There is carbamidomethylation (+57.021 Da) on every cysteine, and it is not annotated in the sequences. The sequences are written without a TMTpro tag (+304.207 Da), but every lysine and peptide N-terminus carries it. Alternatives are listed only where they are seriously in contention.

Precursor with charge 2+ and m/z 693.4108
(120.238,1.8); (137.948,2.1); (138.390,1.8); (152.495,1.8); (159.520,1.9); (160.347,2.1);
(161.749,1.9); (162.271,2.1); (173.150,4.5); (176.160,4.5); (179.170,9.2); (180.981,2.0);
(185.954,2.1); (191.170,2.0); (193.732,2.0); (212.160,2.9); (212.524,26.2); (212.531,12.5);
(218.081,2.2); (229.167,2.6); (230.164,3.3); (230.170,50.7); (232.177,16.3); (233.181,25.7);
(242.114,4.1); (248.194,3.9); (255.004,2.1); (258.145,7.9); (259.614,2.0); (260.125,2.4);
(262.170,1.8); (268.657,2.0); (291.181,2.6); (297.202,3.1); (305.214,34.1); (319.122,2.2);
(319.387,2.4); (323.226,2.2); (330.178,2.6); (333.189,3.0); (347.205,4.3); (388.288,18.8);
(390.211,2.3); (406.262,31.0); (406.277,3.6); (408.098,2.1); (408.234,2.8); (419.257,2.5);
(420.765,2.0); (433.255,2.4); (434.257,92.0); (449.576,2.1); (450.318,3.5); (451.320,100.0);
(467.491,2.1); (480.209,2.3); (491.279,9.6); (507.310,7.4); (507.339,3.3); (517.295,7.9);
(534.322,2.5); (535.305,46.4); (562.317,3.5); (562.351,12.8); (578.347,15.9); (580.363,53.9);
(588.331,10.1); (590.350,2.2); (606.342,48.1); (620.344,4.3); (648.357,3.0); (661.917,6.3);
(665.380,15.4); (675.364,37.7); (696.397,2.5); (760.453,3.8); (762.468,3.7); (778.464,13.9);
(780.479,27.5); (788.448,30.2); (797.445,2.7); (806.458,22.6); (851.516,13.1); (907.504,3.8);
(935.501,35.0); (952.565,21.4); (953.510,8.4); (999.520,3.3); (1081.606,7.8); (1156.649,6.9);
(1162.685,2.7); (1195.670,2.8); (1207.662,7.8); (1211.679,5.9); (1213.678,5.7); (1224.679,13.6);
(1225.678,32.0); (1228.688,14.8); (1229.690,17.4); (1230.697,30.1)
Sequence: ETASIEK
Confidence: 80%
Observed mass: 1384.807 Da
Fragment matches:
* 242.114 = int(TAS-H2O)
* 260.125 = int(TAS)
* 305.214 = intact tag
* 406.262 = a1
* 434.257 = b1
* 451.320 = y1
* 507.310 = a2
* 517.295 = b2-H2O
* 535.305 = b2
* 562.351 = y2-H2O
* 578.347 = a3
* 580.363 = y2
* 588.331 = b3-H2O
* 606.342 = b3
* 675.364 = b4-H2O
* 762.468 = y4-H2O
* 778.464 = a5
* 780.479 = y4
* 788.448 = b5-H2O
* 806.458 = b5
* 851.516 = y5
* 907.504 = a6
* 935.501 = b6
* 952.565 = y6

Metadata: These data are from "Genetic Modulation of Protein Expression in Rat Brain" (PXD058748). The sample was obtained from Rattus norvegicus. Recorded for this sample: material: whole brain. Digestion enzyme: trypsin. Setup: Orbitrap Fusion, HCD.